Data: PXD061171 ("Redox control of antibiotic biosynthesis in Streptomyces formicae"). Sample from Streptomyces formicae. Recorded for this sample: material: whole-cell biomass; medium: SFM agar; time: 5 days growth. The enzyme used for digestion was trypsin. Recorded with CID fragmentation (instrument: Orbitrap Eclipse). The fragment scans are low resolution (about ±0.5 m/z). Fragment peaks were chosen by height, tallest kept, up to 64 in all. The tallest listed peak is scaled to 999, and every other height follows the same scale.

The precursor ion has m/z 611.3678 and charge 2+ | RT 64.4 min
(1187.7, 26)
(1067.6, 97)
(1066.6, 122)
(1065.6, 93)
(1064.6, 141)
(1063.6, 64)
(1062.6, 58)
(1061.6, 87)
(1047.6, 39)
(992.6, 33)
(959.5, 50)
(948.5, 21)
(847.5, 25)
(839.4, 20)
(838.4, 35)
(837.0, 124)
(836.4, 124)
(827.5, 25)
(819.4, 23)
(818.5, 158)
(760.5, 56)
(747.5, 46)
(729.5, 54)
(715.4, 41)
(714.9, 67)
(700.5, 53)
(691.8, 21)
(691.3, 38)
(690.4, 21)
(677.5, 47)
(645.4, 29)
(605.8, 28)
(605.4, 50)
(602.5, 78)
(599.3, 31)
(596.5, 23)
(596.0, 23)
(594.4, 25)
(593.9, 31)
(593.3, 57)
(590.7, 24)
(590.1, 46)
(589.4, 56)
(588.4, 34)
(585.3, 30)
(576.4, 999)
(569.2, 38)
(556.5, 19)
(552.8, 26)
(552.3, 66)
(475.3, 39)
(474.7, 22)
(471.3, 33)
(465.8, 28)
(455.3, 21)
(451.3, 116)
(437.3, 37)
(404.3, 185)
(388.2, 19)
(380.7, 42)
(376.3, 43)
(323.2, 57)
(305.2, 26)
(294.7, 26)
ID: [TMTpro]-VAGPAFTVR (0.99)
Modified residues: a TMTpro tag on the N-terminus
Formula: C50[13C]7H93N13[15N]2O14
Calculated mass: 1220.7202 Da
Error: +0.7 ppm
Intensity explained: 42%
Bond coverage: 8 of 8
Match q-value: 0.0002
From protein: Putative 4-hydroxy-4-methyl-2-oxoglutarate aldolase (KY5_8069c, A0A291QNE8)
Taxon: Streptomyces formicae
Residues whose order the peaks leave open: none
Identified fragments: 576.4 y5-NH3; 404.3 b1; 818.5 y8; 593.3 y5; 729.5 y7-H2O; 700.5 b5; 747.5 y7; 376.3 a1; 475.3 b2; 1047.6 b8; 847.5 b6; 819.4 y8 isotope; 690.4 y6; 948.5 b7